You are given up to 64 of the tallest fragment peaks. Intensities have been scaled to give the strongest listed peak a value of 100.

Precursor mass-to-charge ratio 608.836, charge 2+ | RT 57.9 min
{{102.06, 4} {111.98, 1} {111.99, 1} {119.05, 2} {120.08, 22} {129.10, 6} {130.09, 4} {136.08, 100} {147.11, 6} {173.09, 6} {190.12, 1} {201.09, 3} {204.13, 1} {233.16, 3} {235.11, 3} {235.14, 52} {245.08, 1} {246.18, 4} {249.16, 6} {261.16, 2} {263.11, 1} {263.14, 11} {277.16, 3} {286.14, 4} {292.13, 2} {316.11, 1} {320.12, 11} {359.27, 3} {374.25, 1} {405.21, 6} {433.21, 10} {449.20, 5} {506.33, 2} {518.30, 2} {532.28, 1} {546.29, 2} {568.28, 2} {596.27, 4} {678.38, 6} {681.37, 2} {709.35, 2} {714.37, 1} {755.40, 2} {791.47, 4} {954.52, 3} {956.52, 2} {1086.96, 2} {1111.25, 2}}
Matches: {"YVYLGDFIVK": "99%"}
PTMs: none | Monoisotopic mass: 1215.6540 Da | Explained intensity: 82% | Bonds covered: 7 of 9 | Source protein: Lipoprotein (TPE_2796, S6A2D3) | Residues: 146-155 | Measured neutral mass: 1215.657 Da
Ions assigned:
136.08,Y immonium
235.14,a2
120.08,F immonium
263.14,b2
320.12,int GDF
433.21,int LGDF
249.16,int YL-CO
129.10,y1-H2O
147.11,y1
678.38,y6
449.20,int YLGD
246.18,y2
791.47,y7
130.09,y1-NH3
286.14,int LGD
233.16,int FI-CO
277.16,int YL
359.27,y3
954.52,y8
261.16,int FI
518.30,y9-H2O^2
506.33,y4

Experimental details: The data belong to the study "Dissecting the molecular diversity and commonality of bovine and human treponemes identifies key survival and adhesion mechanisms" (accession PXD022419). Recorded for this sample: organism: Treponema pedis; material: cell pellet. Protease for the digest: trypsin. The instrument used was Q Exactive.